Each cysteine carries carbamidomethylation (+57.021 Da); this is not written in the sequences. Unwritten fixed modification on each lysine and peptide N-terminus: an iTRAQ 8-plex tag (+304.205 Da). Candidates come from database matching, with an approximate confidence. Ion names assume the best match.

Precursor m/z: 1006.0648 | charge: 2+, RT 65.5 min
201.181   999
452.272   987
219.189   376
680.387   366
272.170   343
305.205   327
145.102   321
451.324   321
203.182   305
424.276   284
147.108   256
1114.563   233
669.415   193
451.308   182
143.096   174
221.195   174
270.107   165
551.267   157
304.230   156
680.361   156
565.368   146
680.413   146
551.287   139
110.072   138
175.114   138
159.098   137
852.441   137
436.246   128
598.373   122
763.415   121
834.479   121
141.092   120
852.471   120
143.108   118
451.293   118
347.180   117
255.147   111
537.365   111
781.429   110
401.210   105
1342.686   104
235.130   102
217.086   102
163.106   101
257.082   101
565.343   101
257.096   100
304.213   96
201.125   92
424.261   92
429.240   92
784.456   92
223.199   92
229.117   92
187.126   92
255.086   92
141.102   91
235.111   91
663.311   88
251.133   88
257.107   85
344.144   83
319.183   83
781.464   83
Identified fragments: y1 (451.324); y2 (598.373); y3 (669.415); y4 (784.456); b1 (452.272); b2 (565.368); b3 (680.387); b4 (781.429); b5 (852.471); b7 (1114.563); b9 (1342.686); b4-H2O (763.415); b5-H2O (834.479); a1 (424.276); a2 (537.365); int DLD (344.144)
Candidate: FLDTAFDLDAFK (confidence 99%)
Modifications: only the fixed ones
Elemental formula: C81[13C]14H143N19[15N]2O26
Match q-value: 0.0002
Protein's organism: Rattus norvegicus
Measured neutral mass: 2010.115 Da

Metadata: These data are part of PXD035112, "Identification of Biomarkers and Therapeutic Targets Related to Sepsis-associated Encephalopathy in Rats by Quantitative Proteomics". The sample under study is from Rattus norvegicus. The study looks for brain proteins altered in sepsis-associated encephalopathy in a rat model. Rats got cecal ligation and puncture (CLP) or sham surgery, whole brains were taken 24 h later, and pooled brain lysates from both groups were compared by isobaric-labelled quantitative proteomics. Sample details: strain: Sprague-Dawley; material: whole brain tissue; time: 24 h after surgery; mixed groups: cecal ligation and puncture sepsis and sham surgery. The digestion used trypsin. The peptides were measured on TripleTOF 5600.